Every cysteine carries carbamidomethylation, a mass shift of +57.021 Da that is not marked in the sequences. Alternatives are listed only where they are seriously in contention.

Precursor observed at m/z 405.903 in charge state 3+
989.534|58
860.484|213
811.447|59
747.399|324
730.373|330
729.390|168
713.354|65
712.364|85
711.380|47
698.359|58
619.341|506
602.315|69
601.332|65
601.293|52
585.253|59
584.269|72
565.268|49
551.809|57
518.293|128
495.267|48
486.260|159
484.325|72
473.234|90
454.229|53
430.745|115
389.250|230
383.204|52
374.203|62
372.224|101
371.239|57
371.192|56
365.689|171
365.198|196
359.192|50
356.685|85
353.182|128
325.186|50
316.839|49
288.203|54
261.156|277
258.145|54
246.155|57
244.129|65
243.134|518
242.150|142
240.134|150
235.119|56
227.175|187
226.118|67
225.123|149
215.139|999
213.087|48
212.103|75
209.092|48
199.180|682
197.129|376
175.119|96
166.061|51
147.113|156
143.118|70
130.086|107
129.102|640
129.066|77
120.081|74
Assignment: LLEIQTEKNK
Match confidence: 99%
Close rivals: nothing close
Formula: C53H94N14O18
Bond coverage: 9 of 9
Ions assigned: 129.102 [y1-H2O], 130.086 [y1-NH3], 147.113 [y1], 199.180 [a2], 215.139 [internal-LE-CO], 225.123 [internal-LE-H2O], 227.175 [b2], 240.134 [internal-EK-H2O], 242.150 [internal-IQ], 243.134 [internal-LE], 244.129 [y2-NH3], 258.145 [internal-EK], 261.156 [y2], 353.182 [internal-EIQ-H2O], 359.192 [internal-TEK], 365.198 [y6-H2O 2+], 365.689 [y6-NH3 2+], 371.192 [internal-EIQ], 371.239 [y3-H2O], 372.224 [y3-NH3], 374.203 [y6 2+], 389.250 [y3], 430.745 [y7 2+], 473.234 [internal-TEKN], 486.260 [y8-H2O 2+], 495.267 [y8 2+], 518.293 [y4], 551.809 [y9 2+], 601.332 [y5-H2O], 602.315 [y5-NH3], 619.341 [y5], 729.390 [y6-H2O], 730.373 [y6-NH3], 747.399 [y6], 860.484 [y7], 989.534 [y8]

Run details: The sample under study is from Homo sapiens. Protein cleavage by trypsin. Method used for fragmentation: HCD.